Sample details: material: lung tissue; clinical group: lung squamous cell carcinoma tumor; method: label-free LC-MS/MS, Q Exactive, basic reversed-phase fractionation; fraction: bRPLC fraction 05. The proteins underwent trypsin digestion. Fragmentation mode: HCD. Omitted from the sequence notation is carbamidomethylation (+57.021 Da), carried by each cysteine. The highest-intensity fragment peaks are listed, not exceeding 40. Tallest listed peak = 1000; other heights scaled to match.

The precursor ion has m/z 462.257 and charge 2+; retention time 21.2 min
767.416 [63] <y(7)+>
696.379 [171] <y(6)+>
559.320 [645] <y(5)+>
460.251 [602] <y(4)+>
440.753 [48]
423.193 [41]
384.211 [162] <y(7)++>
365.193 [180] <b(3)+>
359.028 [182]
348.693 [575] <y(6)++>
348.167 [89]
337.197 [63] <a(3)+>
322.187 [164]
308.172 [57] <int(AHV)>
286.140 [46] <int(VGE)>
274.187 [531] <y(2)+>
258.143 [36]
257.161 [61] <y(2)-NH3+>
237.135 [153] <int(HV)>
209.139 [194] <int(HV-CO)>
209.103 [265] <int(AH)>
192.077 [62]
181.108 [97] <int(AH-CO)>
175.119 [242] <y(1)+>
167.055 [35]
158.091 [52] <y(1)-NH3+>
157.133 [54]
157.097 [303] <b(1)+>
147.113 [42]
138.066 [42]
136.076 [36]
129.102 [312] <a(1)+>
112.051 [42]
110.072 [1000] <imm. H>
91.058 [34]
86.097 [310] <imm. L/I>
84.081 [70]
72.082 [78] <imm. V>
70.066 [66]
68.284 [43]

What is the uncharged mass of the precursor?
922.499 Da, calculated as (m/z − 1.00728) × 2.

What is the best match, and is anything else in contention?
[Carbamyl]-LAHVGEVR 99%

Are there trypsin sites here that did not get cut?
Zero.

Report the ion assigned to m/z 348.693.
mz=348.693; ion=y(6)++; description=the last 6 residues (HVGEVR), charge 2+